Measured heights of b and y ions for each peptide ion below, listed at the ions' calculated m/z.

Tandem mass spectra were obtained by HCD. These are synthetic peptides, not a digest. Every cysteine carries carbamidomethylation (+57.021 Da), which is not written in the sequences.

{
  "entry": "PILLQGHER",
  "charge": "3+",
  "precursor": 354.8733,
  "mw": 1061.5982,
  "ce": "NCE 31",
  "masses": [626.300,739.385,498.242,426.738,370.196,211.144,175.119,304.162,483.280,324.228,221.114,441.220,313.654,852.469,249.625,437.312,622.392],
  "heights": [100.0,73.0,71.6,47.1,45.2,34.3,32.5,24.5,19.6,18.8,16.7,16.1,13.4,9.0,8.4,6.8,1.4],
  "label": ["y5","y6","y4","y7(2+)","y6(2+)","b2","y1","y2","y8(2+)","b3","y3(2+)","y3","y5(2+)","y7","y4(2+)","b4","b6"]
}

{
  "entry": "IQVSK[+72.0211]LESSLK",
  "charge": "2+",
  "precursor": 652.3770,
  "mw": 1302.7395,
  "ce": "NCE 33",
  "masses": [1062.604,242.150,434.261,963.536,147.113,347.229,676.388,563.304,341.218,876.504,260.197,1190.663,428.250,870.493,628.366],
  "heights": [100.0,77.3,74.1,63.0,36.2,34.8,26.7,22.0,13.8,12.3,11.1,5.7,4.3,3.9,3.7],
  "label": ["y9","b2","y4","y8","y1","y3","y6","y5","b3","y7","y2","y10","b4","b7","b5"]
}

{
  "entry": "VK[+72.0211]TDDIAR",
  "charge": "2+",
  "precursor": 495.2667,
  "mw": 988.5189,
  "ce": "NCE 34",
  "masses": [690.342,890.458,359.240,175.119,474.267,589.294,246.156,300.192,445.733,401.239,295.151,316.150,631.293],
  "heights": [100.0,30.1,29.1,23.1,20.4,18.2,13.9,11.8,6.4,2.3,0.7,0.4,0.3],
  "label": ["y6","y7","y3","y1","y4","y5","y2","b2","y7(2+)","b3","y5(2+)","b5(2+)","b5"]
}

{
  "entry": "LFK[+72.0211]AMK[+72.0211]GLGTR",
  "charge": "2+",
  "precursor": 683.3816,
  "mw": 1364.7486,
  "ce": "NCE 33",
  "masses": [905.487,1105.603,834.450,503.294,703.410,461.276,333.188,261.160,553.305,175.119,1252.672,446.272,532.313,626.840,276.167,417.729,920.491],
  "heights": [100.0,51.8,46.0,29.7,24.1,23.2,11.2,8.9,7.7,7.0,3.9,3.7,3.3,3.0,2.7,1.4,0.9],
  "label": ["y8","y9","y7","y5","y6","b3","y3","b2","y9(2+)","y1","y10","y4","b4","y10(2+)","y2","y7(2+)","b7"]
}

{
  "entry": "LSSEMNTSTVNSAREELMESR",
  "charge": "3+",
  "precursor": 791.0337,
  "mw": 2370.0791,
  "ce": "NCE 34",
  "masses": [912.431,977.951,1085.989,855.410,804.886,1129.505,262.151,761.370,1042.473,201.123,175.119,661.312,635.318,710.846,604.290,764.361,893.403,417.198,522.234,391.194,288.155,1207.574],
  "heights": [100.0,87.8,70.8,62.5,53.0,44.3,43.2,28.9,28.2,21.7,13.3,10.9,9.2,6.3,5.2,4.9,4.7,4.4,4.2,3.9,3.7,2.9],
  "label": ["y16(2+)","y17(2+)","y19(2+)","y15(2+)","y14(2+)","y20(2+)","y2","y13(2+)","y18(2+)","b2","y1","y11(2+)","y5","y12(2+)","y10(2+)","y6","y7","b4","y4","y3","b3","y10"]
}